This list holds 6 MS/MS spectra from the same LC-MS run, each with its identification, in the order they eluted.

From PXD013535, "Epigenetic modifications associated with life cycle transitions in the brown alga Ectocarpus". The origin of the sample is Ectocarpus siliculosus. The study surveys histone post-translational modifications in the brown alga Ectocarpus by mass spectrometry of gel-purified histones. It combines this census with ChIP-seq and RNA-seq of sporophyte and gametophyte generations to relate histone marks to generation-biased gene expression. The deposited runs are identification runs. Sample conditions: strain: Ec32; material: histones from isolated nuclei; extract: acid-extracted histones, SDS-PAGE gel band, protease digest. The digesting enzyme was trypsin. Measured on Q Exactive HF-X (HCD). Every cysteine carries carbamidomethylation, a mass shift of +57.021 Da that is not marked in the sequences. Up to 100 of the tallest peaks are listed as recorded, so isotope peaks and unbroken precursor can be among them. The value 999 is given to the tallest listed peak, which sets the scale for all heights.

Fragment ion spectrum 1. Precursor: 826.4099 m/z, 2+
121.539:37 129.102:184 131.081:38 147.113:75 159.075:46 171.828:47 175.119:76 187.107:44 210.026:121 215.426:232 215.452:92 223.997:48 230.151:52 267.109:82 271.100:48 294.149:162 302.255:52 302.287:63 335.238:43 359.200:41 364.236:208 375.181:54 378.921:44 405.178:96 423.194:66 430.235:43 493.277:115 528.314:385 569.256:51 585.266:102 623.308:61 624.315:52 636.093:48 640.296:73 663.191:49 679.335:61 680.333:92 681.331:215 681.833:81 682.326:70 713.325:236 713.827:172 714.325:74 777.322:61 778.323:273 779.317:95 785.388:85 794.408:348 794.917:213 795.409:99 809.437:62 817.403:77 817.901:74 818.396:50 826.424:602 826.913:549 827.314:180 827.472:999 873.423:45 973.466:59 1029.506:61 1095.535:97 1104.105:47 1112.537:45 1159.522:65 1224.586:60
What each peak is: [(129.102, "y1-H2O"), (147.113, "y1"), (230.151, "y2-CH4SO"), (294.149, "y2"), (364.236, "b3"), (405.178, "y3-H2O"), (423.194, "y3"), (493.277, "b4"), (623.308, "y5"), (679.335, "b6"), (681.331, "y13-CH4SO++"), (681.833, "y13-CH4SO++ isotope"), (713.325, "y13++"), (713.827, "y13++ isotope"), (714.325, "y13++ 2nd isotope"), (794.408, "precursor-CH4SO++"), (817.403, "precursor-H2O++"), (817.901, "precursor-H2O++ isotope"), (818.396, "precursor-H2O++ 2nd isotope"), (873.423, "b8"), (973.466, "y9"), (1029.506, "b10"), (1112.537, "b11-H2O"), (1224.586, "y12-CH4SO")]
ID: LLHEGEGHGVTVEM[Oxidation]K
Estimated confidence: 99%
Other contenders: none

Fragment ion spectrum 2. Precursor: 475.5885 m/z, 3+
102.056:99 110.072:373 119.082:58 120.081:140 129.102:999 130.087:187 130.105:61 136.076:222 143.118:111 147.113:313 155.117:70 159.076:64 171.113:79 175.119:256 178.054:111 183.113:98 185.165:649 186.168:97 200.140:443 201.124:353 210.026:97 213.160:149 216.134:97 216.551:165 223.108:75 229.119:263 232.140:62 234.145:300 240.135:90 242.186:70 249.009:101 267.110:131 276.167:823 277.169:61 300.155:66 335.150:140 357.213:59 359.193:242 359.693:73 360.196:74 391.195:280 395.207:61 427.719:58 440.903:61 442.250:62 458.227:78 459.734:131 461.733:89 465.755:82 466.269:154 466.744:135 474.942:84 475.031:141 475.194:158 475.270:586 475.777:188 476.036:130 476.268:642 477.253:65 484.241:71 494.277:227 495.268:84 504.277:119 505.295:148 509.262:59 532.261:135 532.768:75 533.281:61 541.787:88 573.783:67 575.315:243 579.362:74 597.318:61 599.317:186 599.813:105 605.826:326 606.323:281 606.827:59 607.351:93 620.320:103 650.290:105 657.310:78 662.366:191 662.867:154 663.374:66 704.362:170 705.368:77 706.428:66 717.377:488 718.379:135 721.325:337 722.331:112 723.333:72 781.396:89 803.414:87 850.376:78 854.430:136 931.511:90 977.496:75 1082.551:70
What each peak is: [(102.056, "Imm-E"), (110.072, "Imm-H"), (175.119, "y1"), (200.140, "a2"), (276.167, "y2"), (277.169, "y2 isotope"), (300.155, "internal VEA"), (357.213, "internal EKV"), (391.195, "y3"), (395.207, "internal HEK"), (466.269, "y8++"), (504.277, "y4"), (509.262, "b9-NH3++"), (575.315, "y5"), (599.317, "y10++"), (599.813, "y10++ isotope"), (704.362, "y6"), (705.368, "y6 isotope"), (803.414, "y7"), (931.511, "y8")]
ID: NLHEKVEAIDTR
Estimated confidence: 99%
Other contenders: none

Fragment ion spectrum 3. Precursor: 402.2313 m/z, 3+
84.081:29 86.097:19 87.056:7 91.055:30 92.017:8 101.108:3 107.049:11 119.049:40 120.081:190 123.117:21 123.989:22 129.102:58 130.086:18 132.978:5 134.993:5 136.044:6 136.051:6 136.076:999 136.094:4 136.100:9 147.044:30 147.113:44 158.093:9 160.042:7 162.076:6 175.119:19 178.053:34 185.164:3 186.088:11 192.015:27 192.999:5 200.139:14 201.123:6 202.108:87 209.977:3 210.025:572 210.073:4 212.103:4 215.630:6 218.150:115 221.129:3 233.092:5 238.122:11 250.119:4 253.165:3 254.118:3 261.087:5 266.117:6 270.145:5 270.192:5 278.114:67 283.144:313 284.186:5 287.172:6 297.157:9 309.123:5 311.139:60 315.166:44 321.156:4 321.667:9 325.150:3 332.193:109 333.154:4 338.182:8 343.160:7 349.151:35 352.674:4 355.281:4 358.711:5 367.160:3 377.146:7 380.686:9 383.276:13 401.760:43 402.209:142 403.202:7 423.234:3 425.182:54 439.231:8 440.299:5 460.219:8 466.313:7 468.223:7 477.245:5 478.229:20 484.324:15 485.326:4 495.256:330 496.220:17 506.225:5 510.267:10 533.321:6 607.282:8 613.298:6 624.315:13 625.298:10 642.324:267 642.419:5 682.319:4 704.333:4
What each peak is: [(86.097, "Imm-L/I"), (87.056, "Imm-N"), (136.076, "Imm-Y"), (158.093, "y1-NH3"), (175.119, "y1"), (253.165, "b2-NH3"), (270.192, "b2"), (321.156, "y2-NH3"), (338.182, "y2"), (352.674, "y6-NH3++"), (355.281, "a3"), (383.276, "b3"), (439.231, "y3"), (466.313, "b4-H2O"), (484.324, "b4"), (485.326, "b4 isotope"), (510.267, "y4"), (607.282, "y5-NH3"), (624.315, "y5"), (704.333, "y6-NH3")]
ID: RLLTPNATYR
Estimated confidence: 90%
Other contenders: none

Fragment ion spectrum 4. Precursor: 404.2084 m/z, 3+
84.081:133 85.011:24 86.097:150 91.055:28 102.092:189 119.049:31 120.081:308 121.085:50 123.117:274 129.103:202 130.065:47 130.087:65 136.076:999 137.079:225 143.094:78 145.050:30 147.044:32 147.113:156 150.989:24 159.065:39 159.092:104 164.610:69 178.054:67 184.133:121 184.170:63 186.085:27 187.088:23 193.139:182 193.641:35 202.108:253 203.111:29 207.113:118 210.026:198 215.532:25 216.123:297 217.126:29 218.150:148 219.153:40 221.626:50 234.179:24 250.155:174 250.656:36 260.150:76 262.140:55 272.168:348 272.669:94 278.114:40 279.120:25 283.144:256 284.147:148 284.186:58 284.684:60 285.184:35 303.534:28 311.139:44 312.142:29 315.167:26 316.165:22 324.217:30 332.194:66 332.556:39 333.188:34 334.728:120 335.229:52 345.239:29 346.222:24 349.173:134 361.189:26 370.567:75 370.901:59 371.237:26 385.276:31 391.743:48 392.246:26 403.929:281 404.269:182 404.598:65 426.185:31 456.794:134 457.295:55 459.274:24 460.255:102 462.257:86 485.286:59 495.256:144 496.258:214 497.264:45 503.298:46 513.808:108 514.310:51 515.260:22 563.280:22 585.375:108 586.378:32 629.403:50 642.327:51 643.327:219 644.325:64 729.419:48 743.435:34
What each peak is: [(84.081, "Imm-K-NH3"), (86.097, "Imm-L/I"), (120.081, "Imm-F"), (121.085, "Imm-F isotope"), (129.103, "y1-H2O"), (130.087, "y1-NH3"), (147.113, "y1"), (159.092, "Imm-W"), (207.113, "a2"), (262.140, "y2"), (349.173, "y3"), (462.257, "y4"), (563.280, "b5")]
ID: SFKEAWLSDK
Estimated confidence: 90%
Other contenders: none

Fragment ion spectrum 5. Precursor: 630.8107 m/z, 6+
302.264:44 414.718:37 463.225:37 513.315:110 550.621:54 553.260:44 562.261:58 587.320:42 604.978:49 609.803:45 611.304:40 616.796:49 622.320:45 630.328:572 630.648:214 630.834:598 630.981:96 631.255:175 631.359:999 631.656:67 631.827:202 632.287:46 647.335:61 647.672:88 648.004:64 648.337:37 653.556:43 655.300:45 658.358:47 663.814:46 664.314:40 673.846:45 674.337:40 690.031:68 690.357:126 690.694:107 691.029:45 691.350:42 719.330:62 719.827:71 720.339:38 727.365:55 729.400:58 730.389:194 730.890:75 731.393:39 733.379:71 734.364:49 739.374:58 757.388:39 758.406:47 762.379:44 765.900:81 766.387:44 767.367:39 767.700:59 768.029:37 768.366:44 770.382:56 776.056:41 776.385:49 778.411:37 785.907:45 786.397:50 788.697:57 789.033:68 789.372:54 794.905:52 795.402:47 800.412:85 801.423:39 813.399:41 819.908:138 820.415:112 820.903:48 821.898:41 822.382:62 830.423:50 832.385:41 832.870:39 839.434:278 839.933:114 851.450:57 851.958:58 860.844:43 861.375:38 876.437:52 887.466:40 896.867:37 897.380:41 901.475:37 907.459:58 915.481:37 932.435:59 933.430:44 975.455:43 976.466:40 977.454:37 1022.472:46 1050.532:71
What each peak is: [(513.315, "y4"), (553.260, "b10-H2O++"), (562.261, "b10++"), (609.803, "y10++"), (655.300, "b11++"), (673.846, "y11++"), (719.330, "b12++"), (719.827, "b12++ isotope"), (730.389, "y12++"), (730.890, "y12++ isotope"), (731.393, "y12++ 2nd isotope"), (785.907, "y13-H2O++"), (786.397, "y13-NH3++"), (794.905, "y13++"), (795.402, "y13++ isotope"), (851.450, "y14++"), (851.958, "y14++ isotope"), (915.481, "y15++"), (1022.472, "b9")]
ID: DTAEFHHLATWQQEQQQLELKSEHSHQPLQR
Estimated confidence: 90%
Other contenders: none

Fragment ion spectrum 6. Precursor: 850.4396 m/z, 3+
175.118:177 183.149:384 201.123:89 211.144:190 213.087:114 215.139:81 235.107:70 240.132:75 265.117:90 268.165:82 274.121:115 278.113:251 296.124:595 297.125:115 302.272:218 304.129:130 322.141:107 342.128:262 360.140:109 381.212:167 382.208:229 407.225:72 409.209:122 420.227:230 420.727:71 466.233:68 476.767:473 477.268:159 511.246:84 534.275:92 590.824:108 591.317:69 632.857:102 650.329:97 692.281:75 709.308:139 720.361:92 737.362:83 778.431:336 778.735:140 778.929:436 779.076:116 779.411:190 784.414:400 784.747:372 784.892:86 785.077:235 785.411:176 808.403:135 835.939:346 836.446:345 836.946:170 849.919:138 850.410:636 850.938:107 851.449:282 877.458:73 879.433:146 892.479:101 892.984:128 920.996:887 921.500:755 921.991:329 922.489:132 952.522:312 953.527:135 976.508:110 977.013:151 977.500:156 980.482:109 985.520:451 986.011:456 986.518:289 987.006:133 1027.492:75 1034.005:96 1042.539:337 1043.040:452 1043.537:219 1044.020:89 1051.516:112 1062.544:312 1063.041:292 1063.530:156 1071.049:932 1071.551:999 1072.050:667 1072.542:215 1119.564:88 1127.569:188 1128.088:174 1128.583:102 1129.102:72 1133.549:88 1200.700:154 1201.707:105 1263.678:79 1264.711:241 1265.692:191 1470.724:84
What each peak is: [(175.118, "y1"), (183.149, "internal PL-CO"), (211.144, "internal PL"), (268.165, "internal PLG"), (278.113, "b3-H2O"), (296.124, "b3"), (297.125, "b3 isotope"), (381.212, "a4"), (382.208, "internal PLGN"), (409.209, "b4"), (420.227, "y7++"), (420.727, "y7++ isotope"), (466.233, "b5"), (476.767, "y8++"), (477.268, "y8++ isotope"), (511.246, "internal PLGNE"), (534.275, "y9++"), (590.824, "y10++"), (692.281, "b7-NH3"), (709.308, "b7"), (778.431, "y13++"), (778.929, "y13++ isotope"), (784.414, "y21+++"), (784.747, "y21+++ isotope"), (785.077, "y21+++ 2nd isotope"), (785.411, "y21+++ 3rd isotope"), (835.939, "y14++"), (836.446, "y14++ isotope"), (836.946, "y14++ 2nd isotope"), (892.479, "y15++"), (892.984, "y15++ isotope"), (920.996, "y16++"), (921.500, "y16++ isotope"), (952.522, "y8"), (953.527, "y8 isotope"), (976.508, "y17-H2O++"), (977.013, "y17-NH3++"), (985.520, "y17++"), (1042.539, "y18++"), (1043.040, "y18++ isotope"), (1043.537, "y18++ 2nd isotope"), (1062.544, "y19-NH3++"), (1063.041, "y19-NH3++ isotope"), (1071.049, "y19++"), (1071.551, "y19++ isotope"), (1072.050, "y19++ 2nd isotope")]
ID: [Gln->pyro-Glu]-QSPLGNEGIDYLVLDIPEQGPRR
Estimated confidence: 99%
Other contenders: none